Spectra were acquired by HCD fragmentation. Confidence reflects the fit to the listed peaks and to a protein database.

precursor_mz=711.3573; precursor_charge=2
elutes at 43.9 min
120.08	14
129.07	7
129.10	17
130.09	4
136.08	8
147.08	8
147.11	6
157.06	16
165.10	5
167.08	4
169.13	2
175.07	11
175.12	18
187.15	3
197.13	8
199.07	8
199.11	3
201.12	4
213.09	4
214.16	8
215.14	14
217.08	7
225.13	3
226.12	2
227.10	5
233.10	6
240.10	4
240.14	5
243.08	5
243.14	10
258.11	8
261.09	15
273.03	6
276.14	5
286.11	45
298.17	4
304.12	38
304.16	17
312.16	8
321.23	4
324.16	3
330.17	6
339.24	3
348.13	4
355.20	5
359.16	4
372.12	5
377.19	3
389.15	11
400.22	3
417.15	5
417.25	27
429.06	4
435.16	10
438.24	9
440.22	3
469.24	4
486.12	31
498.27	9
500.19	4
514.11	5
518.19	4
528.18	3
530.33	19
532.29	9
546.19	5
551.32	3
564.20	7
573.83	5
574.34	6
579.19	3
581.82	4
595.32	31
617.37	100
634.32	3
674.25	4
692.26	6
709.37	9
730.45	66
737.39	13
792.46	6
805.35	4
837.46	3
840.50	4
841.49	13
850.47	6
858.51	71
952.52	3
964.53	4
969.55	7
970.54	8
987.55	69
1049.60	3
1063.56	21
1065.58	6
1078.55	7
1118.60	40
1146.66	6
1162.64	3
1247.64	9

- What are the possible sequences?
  {"SSEMEQISIIER": "almost certain"}

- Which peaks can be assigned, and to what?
  175.12: y1 +R
304.16: y2 +E
417.25: y3 +I
530.33: y4 +I
617.37: y5 +S
730.45: y6 +I
858.51: y7 +Q
987.55: y8 +E
1118.60: y9 +M
1247.64: y10 +E
175.07: b2 +SS
304.12: b3 +E
435.16: b4 +M
564.20: b5 +E
692.26: b6 +Q
805.35: b7 +I
400.22: y3-NH3
840.50: y7-H2O
841.49: y7-NH3
969.55: y8-H2O
157.06: b2-H2O
286.11: b3-H2O
417.15: b4-H2O
546.19: b5-H2O
674.25: b6-H2O
147.08: a2
199.07: SE-H2O internal
201.12: IS internal
215.14: IE-CO internal
217.08: SE internal
225.13: IE-H2O internal
233.10: EM-CO internal
240.10: EQ-H2O internal
243.08: EM-H2O internal
243.14: IE internal
258.11: EQ internal
261.09: EM internal
348.13: SEM internal
389.15: MEQ internal
518.19: EMEQ internal

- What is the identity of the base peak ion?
  You are looking at y5 at m/z 617.37, which corresponds to the last 5 residues (SIIER), charge 1+.

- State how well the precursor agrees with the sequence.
  The computed m/z is 711.3507; the error is therefore +9.3 ppm.

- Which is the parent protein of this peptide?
  Tyrosine-protein kinase BTK (BTK, Q06187), residues 86 to 97.